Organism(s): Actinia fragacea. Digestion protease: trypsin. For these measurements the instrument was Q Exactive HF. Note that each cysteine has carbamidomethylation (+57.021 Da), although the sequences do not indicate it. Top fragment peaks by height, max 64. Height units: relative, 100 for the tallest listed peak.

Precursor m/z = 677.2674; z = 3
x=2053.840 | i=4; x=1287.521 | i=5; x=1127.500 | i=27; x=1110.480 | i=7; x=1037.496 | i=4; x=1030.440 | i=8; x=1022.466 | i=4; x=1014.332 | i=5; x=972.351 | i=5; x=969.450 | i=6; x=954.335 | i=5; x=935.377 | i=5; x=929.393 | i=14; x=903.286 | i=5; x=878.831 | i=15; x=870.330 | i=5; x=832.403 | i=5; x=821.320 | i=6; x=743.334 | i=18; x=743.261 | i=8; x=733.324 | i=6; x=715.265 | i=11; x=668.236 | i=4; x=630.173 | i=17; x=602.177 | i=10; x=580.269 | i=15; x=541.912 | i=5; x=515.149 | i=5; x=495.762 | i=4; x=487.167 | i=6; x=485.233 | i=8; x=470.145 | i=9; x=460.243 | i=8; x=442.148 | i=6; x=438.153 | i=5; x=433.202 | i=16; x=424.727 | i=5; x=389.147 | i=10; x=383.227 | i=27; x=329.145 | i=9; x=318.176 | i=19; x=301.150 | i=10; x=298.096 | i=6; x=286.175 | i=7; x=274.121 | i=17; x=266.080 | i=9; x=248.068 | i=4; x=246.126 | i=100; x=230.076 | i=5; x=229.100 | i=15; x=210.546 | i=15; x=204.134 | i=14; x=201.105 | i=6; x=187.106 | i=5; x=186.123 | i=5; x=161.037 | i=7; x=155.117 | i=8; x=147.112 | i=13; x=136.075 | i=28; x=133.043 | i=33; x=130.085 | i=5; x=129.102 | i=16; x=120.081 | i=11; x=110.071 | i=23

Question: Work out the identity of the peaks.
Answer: a2 at 246.13, a1 at 133.04, immonium Y at 136.08, y10 at 1127.50, immonium H at 110.07, y3 at 318.18, y6 at 743.33, b2 at 274.12, y1-H2O at 129.10, y4 at 433.20, y5 at 580.27, y15^2+ at 878.83, y8 at 929.39, y2 at 204.13, y1 at 147.11, a6 at 715.27, immonium F at 120.08, b3 at 389.15, y3-NH3 at 301.15, internal DGCH at 470.15, b6 at 743.26, y9 at 1030.44, y10-NH3 at 1110.48, y14^2+ at 821.32, internal CH at 298.10, internal DN at 230.08, y11 at 1287.52, y15-NH3^2+ at 870.33, y1-NH3 at 130.09, y2-H2O at 186.12, b7 at 903.29, internal GCHC at 515.15, y16^2+ at 935.38, y2-NH3 at 187.11

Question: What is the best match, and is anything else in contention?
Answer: CLDGCHCPTGEYFDNGK
Estimated confidence: 99%

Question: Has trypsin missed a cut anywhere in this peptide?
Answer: None present.